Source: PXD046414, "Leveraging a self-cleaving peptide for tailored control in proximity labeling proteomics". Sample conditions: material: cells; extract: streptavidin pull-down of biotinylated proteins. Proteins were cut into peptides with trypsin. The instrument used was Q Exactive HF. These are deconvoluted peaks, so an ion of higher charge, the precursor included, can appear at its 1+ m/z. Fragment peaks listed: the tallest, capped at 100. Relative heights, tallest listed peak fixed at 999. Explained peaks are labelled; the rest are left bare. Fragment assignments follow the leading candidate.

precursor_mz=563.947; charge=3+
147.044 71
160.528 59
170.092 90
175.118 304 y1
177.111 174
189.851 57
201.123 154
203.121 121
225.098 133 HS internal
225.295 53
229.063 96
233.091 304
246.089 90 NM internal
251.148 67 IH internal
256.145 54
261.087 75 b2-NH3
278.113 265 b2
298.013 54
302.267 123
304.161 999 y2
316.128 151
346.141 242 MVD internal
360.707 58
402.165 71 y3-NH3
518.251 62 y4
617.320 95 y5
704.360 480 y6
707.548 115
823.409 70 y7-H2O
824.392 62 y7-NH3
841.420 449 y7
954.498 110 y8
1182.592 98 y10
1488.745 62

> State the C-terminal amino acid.
R (arginine).

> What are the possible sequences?
- YNMVDIIHSVVDER [99%]

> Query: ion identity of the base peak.
The annotation at m/z 304.161 is y2, which stands for the last 2 residues (ER), charge 1+.